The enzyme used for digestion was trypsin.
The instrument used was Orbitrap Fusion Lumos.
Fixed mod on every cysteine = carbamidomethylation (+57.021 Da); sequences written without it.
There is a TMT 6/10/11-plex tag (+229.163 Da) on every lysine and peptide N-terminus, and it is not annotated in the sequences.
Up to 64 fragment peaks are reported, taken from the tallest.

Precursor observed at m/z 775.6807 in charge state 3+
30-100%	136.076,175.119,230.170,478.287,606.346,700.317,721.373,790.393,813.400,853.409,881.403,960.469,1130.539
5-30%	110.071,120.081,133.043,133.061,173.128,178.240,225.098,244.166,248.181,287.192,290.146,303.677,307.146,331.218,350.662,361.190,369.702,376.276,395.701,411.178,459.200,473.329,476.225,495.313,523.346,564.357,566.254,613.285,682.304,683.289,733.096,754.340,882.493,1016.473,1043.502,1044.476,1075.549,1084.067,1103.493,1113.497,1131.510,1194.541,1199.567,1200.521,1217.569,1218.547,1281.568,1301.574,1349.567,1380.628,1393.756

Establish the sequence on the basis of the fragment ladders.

At charge 3+, a precursor m/z of 775.6807 gives a neutral mass of 2324.020 Da.

y series, reading in from the C-terminus, initial value water plus a proton (19.018):
y1 175.119: +156.101 = R
y2 290.146: +115.027 = D
y3 476.225: +186.079 = W
y4 613.285: +137.060 = H
y5 700.317: +87.032 = S
y6 813.400: +113.083 = L/I
y7 960.469: +147.069 = F
y9 1194.541: +234.072 = a gap consistent with M(+15.99) + S
y10 1281.568: +87.027 = S
Last y ion to whole peptide (MH+): 1043.46 = an unresolved gap

b fragments, read from the N-terminus, starting with one proton (1.007):
b1 331.218: +330.211 = T with the terminal +229.16
b2 478.287: +147.069 = F
b3 606.346: +128.059 = Q
b4 721.373: +115.027 = D
b5 881.403: +160.030 = C(+57.02)
b6 1044.476: +163.073 = Y

Partial sequence: TFQDCYS<234.072>FLSHWDR. Mass does not tell L from I, so L stands for either.

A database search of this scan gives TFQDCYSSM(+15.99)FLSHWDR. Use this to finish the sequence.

Gap 234.072 -> SM(+15.99) (234.067)
The whole peptide comes to 2324.019 Da, against 2324.020 measured.

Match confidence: secure, 99%
Peaks accounted for: y1 at 175.119; y2 at 290.146; y3 at 476.225; y4 at 613.285; y4++ at 307.146; y5 at 700.317; y5++ at 350.662; y6 at 813.400; y7 at 960.469; y9 at 1194.541; y10 at 1281.568; b1 at 331.218; b2 at 478.287; b3 at 606.346; b4 at 721.373; b5 at 881.403; b6 at 1044.476; y3-NH3 at 459.200; y5-H2O at 682.304; y5-NH3 at 683.289; y8-CH4SO at 1043.502; y9-CH4SO at 1130.539; y10-CH4SO at 1217.569; y11-CH4SO at 1380.628; b7-H2O at 1113.497; b8-H2O at 1200.521; b9-CH4SO at 1301.574; a5 at 853.409; a6 at 1016.473; int(SH) at 225.098; int(SHW) at 411.178; imm. H at 110.071; imm. F at 120.081; imm. C(cam) at 133.043; imm. Y at 136.076; tag ion at 230.170